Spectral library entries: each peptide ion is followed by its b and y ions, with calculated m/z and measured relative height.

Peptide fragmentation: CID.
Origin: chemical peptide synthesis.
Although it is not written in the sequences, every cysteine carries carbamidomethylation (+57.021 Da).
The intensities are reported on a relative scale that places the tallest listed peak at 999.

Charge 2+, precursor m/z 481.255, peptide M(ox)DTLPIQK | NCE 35
147.113 83 y1
243.158 44 y4++
263.070 999 b2
275.171 181 y2
299.700 3 y5++
350.224 19 y6++
364.117 330 b3
388.255 85 y3
477.201 1 b4
485.308 261 y4
574.254 24 b5
598.392 608 y5
687.338 80 b6
699.440 860 y6
814.467 144 y7
815.397 270 b7

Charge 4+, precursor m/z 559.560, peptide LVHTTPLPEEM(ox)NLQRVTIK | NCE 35
181.126 1 y3++
213.160 1 b2
226.137 1 b4++
260.197 1 y2
276.661 2 b5++
286.524 2 y7+++
324.538 2 y8+++
325.187 84 b6++
361.245 3 y3
372.740 67 y6++
381.729 157 b7++
416.564 4 y10+++
429.282 5 y7++
430.255 18 b8++
451.266 3 b4
459.578 2 y11+++
460.313 5 y4
486.303 19 y8++
491.929 867 y12+++
494.777 13 b9++
529.624 8 y13+++
552.314 15 b5
592.642 2 b15+++
595.657 5 y15+++
616.414 6 y5
624.342 24 y10++
625.665 7 b16+++
649.367 40 b6
659.347 9 b17+++
675.026 7 y17+++
688.864 33 y11++
689.837 25 b12++
697.042 3 b18+++
737.390 999 y12++
744.473 8 y6
746.379 8 b13++
762.451 185 b7
810.409 1 b14++
842.459 8 y14++
857.557 1 y7
859.504 1 b8
888.459 1 b15++
892.982 1 y15++
937.993 1 b16++
943.506 1 y16++
971.600 1 y8
988.517 1 b17++
988.546 1 b9
1061.570 1 y18++
1118.635 1 y9

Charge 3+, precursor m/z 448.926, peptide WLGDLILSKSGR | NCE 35
160.090 3 y3++
175.119 2 y1
224.137 3 y4++
232.140 4 y2
267.653 26 y5++
300.171 102 b2
319.172 39 y3
324.195 57 y6++
357.192 4 b3
380.737 77 y7++
437.279 126 y8++
447.267 1 y4
472.219 5 b4
494.793 25 y9++
523.304 999 y10++
534.299 9 y5
557.319 2 b10++
579.846 180 y11++
585.303 6 b5
585.830 2 b11++
647.383 5 y6
698.387 2 b6
760.468 1 y7
811.471 1 b7
873.552 1 y8
898.503 1 b8

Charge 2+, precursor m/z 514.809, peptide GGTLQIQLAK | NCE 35
147.113 26 y1
216.098 108 b3
218.150 168 y2
329.182 180 b4
331.234 372 y3
350.721 20 y6++
407.263 153 y7++
457.241 376 b5
457.787 376 y8++
459.293 537 y4
486.298 34 y9++
570.325 294 b6
572.377 722 y5
698.383 243 b7
700.435 999 y6
811.467 221 b8
813.519 205 y7
882.504 328 b9
914.567 10 y8

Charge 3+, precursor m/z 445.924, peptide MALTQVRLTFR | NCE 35
175.119 64 y1
203.085 86 b2
212.121 1 y3++
268.663 1 y4++
316.169 28 b3
322.187 2 y2
346.714 10 y5++
396.248 26 y6++
400.726 8 b7++
417.217 8 b4
423.235 2 y3
457.268 1 b8++
460.277 37 y7++
510.801 224 y8++
536.319 5 y4
545.275 6 b5
567.343 999 y9++
581.326 1 b10++
602.862 690 y10++
644.344 1 b6
692.420 1 y5
791.489 1 y6
800.445 1 b7
913.529 1 b8
1014.576 1 b9

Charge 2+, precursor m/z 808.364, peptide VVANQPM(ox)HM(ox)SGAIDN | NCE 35
248.088 6 y2
270.181 26 b3
361.172 84 y3
384.224 44 b4
432.209 20 y4
489.230 28 y5
504.200 3 y9++
512.283 243 b5
520.736 14 b9++
552.726 8 y10++
564.252 20 b10++
576.262 48 y6
592.763 41 b11++
609.336 1 b6
616.755 19 y11++
628.282 539 b12++
673.777 167 y12++
684.824 999 b13++
709.295 449 y13++
723.298 24 y7
742.337 973 b14++
756.371 57 b7
758.830 31 y14++
860.357 65 y8
893.430 43 b8
1007.392 11 y9
1040.465 102 b9
1104.445 632 y10
1127.497 116 b10
1184.519 80 b11
1232.503 37 y11
1255.556 318 b12
1346.546 26 y12
1368.640 45 b13
1417.583 39 y13